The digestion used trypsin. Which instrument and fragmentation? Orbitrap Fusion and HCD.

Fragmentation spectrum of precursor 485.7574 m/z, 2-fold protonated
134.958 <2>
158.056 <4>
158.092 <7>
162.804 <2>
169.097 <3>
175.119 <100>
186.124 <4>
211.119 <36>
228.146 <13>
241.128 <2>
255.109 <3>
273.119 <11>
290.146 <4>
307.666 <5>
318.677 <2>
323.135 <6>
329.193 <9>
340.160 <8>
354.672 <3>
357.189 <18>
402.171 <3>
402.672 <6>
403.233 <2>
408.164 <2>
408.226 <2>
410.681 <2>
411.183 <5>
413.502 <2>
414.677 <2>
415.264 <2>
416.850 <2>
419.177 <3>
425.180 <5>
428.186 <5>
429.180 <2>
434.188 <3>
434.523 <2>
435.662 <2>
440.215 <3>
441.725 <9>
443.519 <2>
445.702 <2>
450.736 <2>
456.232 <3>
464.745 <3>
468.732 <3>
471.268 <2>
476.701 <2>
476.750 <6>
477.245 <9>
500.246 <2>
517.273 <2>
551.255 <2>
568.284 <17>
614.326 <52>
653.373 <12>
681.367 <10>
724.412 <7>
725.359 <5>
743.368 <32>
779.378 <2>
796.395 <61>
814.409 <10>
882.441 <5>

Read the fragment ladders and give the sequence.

Precursor at m/z 485.7574 and 2+, hence neutral mass 969.500 Da.

For the y series, read from the C-terminus and start from water plus a proton (19.018):
y1 175.119: +156.101 = R
y2 290.146: +115.027 = D
y3 403.233: +113.087 = L/I
y4 517.273: +114.040 = N
y5 614.326: +97.053 = P
y6 743.368: +129.042 = E
Beyond the last y ion, up to the whole peptide (MH+): 227.14 = maybe A + R, or L/I + N, or Q + V; order not shown

With a proton (1.007) as the starting point, the b ladder from the N-terminus reads:
b2 228.146: +227.139 = maybe A + R, or L/I + N, or Q + V; order not shown
b3 357.189: +129.043 = E
b5 568.284: +211.095 = maybe N + P; order not shown
b6 681.367: +113.083 = L/I
b7 796.395: +115.028 = D
MH+ minus water minus the last b ion: 156.10 = R

Together the steps give [227.139]EPNLDR, with each open stretch written as its mass. Leu and Ile weigh the same, so both are written L.

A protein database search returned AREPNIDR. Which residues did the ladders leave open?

The gap of 227.139 is AR, calculated 227.138.
The whole peptide comes to 969.499 Da, against 969.500 measured.

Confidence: 0.99
Fragment annotation: y1-NH3 = 158.092, y1 = 175.119, b2-NH3 = 211.119, b2 = 228.146, y2-NH3 = 273.119, y2 = 290.146, y5++ = 307.666, a3 = 329.193, b3-NH3 = 340.160, b3 = 357.189, y3 = 403.233, int PNID = 440.215, y7-NH3++ = 441.725, p-H2O++ = 476.750, p-NH3++ = 477.245, y4-NH3 = 500.246, y4 = 517.273, b5-NH3 = 551.255, b5 = 568.284, y5 = 614.326, a6 = 653.373, b6 = 681.367, y6-H2O = 725.359, y6 = 743.368, b7 = 796.395, y7-NH3 = 882.441